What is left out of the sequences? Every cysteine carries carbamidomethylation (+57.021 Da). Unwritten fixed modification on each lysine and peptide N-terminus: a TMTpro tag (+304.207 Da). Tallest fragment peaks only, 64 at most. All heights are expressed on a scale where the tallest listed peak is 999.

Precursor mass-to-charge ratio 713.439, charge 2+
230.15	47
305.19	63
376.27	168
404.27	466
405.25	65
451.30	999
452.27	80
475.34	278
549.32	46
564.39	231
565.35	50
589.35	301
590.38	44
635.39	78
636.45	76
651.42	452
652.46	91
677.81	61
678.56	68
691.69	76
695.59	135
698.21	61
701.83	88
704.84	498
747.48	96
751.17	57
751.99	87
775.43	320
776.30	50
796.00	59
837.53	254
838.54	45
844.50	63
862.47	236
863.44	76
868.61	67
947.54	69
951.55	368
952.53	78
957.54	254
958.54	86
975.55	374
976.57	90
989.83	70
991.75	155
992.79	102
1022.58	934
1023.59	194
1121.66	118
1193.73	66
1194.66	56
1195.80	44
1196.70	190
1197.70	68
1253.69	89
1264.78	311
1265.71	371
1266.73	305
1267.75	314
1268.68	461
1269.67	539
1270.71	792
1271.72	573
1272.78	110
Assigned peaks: 376.27 (a1), 404.27 (b1), 405.25 (b1 M+1), 451.30 (y1), 452.27 (y1 M+1), 475.34 (b2), 564.39 (y2), 565.35 (y2 M+1), 589.35 (b3), 590.38 (b3 M+1), 651.42 (y3), 652.46 (y3 M+1), 704.84 (parent-H2O++), 747.48 (a4), 775.43 (b4), 776.30 (b4 M+1), 837.53 (y4), 838.54 (y4 M+1), 844.50 (b5-H2O), 862.47 (b5), 863.44 (b5 M+1), 947.54 (a6), 951.55 (y5), 952.53 (y5 M+1), 957.54 (b6-H2O), 975.55 (b6), 976.57 (b6 M+1), 1022.58 (y6), 1023.59 (y6 M+1)
Shortlist:
1) VANWSIK (0.99)
Chemical formula: C54[13C]14H110N12[15N]4O16
Share of listed intensity explained: 55%
Bond coverage: 6 of 6
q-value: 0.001
Protein: Retinal-specific phospholipid-transporting ATPase ABCA4 (ABCA4, P78363)
Location: 2050-2056
Organism: Homo sapiens
Neutral mass: 1424.863 Da
Residues the ladder does not order: none

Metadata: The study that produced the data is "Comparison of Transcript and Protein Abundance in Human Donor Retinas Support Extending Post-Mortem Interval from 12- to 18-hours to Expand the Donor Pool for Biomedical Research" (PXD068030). Sample: Homo sapiens. Conditions of this sample: material: retina (macular punch inferior to fovea); mixed in multiplex: post-mortem interval 12 h and 18 h, 7 donors; fraction: high pH fraction 33% acetonitrile. Proteolytic enzyme: trypsin. Acquisition: CID on Orbitrap Eclipse. Fragment tolerance: 0.5 m/z.